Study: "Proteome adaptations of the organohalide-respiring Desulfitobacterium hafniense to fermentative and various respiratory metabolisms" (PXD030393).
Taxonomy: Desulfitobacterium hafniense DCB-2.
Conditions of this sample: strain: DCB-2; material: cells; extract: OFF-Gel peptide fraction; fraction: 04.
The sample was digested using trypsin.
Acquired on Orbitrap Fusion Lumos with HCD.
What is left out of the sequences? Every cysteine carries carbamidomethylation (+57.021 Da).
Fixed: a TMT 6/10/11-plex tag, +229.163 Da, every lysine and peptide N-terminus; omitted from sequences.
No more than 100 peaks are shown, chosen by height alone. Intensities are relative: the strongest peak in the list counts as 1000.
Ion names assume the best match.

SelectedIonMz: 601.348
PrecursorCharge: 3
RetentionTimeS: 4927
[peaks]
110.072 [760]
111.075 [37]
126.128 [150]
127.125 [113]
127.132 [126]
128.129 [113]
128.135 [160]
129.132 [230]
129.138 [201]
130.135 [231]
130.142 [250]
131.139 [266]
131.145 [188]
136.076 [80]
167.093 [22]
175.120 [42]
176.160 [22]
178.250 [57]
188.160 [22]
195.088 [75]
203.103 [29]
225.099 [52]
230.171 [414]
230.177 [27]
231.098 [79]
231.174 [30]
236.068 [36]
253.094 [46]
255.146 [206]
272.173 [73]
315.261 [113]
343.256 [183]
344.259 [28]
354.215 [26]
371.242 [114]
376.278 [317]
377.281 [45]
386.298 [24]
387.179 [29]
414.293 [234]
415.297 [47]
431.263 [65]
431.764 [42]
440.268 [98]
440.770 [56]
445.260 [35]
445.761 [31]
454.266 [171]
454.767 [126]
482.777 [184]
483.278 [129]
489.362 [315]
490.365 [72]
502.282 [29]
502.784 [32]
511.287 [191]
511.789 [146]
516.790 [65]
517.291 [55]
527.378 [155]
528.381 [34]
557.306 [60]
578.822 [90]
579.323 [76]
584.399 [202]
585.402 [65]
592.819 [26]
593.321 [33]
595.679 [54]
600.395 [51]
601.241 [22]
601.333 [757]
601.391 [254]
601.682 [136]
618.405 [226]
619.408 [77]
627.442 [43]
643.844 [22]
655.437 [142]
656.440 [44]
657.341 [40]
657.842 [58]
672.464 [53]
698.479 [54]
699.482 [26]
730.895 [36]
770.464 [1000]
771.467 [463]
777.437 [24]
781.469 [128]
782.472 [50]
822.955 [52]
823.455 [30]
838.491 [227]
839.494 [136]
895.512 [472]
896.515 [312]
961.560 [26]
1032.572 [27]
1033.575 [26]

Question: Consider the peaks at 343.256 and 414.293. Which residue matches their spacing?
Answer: The gap equals 71.037 and corresponds to alanine (A), which has a residue mass of 71.037.

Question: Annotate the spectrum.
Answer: 376.278 -> y(1), 489.362 -> y(2), 618.405 -> y(3), 781.469 -> y(4), 838.491 -> y(5), 895.512 -> y(6), 1032.572 -> y(7), 516.790 -> y(7)(2+), 343.256 -> b(1), 414.293 -> b(2), 527.378 -> b(3), 584.399 -> b(4), 655.437 -> b(5), 770.464 -> b(6), 454.266 -> b(7)(2+), 482.777 -> b(8)(2+), 511.287 -> b(9)(2+), 592.819 -> b(10)(2+), 657.341 -> b(11)(2+), 600.395 -> y(3)-H2O, 445.260 -> b(7)-H2O(2+), 502.282 -> b(9)-H2O(2+), 315.261 -> a(1), 386.298 -> a(2), 627.442 -> a(5), 167.093 -> internal HG-CO, 195.088 -> internal HG, 225.099 -> internal DH-CO, 253.094 -> internal DH, 110.072 -> Imm-H, 136.076 -> Imm-Y, 230.171 -> whole tag, 126.128 -> reporter ion, 127.125 -> reporter ion, 127.132 -> reporter ion, 128.129 -> reporter ion, 128.135 -> reporter ion, 129.132 -> reporter ion, 129.138 -> reporter ion, 130.135 -> reporter ion, 130.142 -> reporter ion, 131.139 -> reporter ion, 131.145 -> reporter ion, 111.075 -> Imm-H M+1, 231.174 -> whole tag M+1, 344.259 -> b(1) M+1, 377.281 -> y(1) M+1, 415.297 -> b(2) M+1, 445.761 -> b(7)-H2O(2+) M+1, 454.767 -> b(7)(2+) M+1, 483.278 -> b(8)(2+) M+1, 490.365 -> y(2) M+1, 502.784 -> b(9)-H2O(2+) M+1, 511.789 -> b(9)(2+) M+1, 517.291 -> y(7)(2+) M+1, 528.381 -> b(3) M+1, 585.402 -> b(4) M+1, 593.321 -> b(10)(2+) M+1, 619.408 -> y(3) M+1, 656.440 -> b(5) M+1, 657.842 -> b(11)(2+) M+1, 771.467 -> b(6) M+1, 782.472 -> y(4) M+1, 839.494 -> y(5) M+1, 896.515 -> y(6) M+1, 1033.575 -> y(7) M+1

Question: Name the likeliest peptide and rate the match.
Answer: IALGADHGGYELK
P(correct): 0.99
Other contenders: -

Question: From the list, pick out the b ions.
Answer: b1, b2, b3, b4, b5, b6, b7, b8, b9, b10 and b11.